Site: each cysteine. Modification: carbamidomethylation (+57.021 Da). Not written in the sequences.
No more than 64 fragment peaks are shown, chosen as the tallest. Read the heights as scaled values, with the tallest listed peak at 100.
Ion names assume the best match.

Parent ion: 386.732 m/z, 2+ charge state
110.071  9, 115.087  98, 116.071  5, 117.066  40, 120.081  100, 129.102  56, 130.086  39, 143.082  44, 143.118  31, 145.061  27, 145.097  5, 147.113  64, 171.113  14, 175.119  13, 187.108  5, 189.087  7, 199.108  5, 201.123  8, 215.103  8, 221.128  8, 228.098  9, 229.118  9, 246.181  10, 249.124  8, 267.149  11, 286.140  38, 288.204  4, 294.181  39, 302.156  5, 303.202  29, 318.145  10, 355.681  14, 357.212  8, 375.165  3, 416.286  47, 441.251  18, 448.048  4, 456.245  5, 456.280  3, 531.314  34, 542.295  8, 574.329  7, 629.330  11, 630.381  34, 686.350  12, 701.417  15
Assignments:
a2 115.087
y1-H2O 129.102
y1-NH3 130.086
b2 143.082
internal AV-CO 143.118
y1 147.113
internal AV 171.113
internal VD-CO 187.108
internal DL-CO 201.123
internal VD 215.103
internal DL 229.118
y2 246.181
internal AVD 286.140
y3 303.202
y4 416.286
y5 531.314
y6 630.381
y7 701.417
Proposed sequence: AAVDLGVK
Confidence in the match: very high
Not ruled out: none close
Elemental formula: C34H61N9O11
Matched intensity: 59%
Backbone bonds with an ion: 7 of 7
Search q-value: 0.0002
Protein match: Protein translocase subunit SecA (secA, Q55357)
Position in protein: 591-598
Species: Synechococcus elongatus
Precursor neutral mass: 771.449 Da
Looks chimeric with: SGSTFFK/2 at m/z 387.20, with b2 145.061, y2 294.181, y3 441.251, y4 542.295, y5 629.330, y6 686.350

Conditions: Species sampled: Synechococcus elongatus PCC 7942 = FACHB-805. Sample details: strain: PCC 7942; material: isolated thylakoid membranes; genotype: wild type; medium: BG11; treatment: growth light (40 µmol photons m-2 s-1); time: 14 days. Enzyme used for proteolysis: trypsin. Note that the instrument was Q Exactive.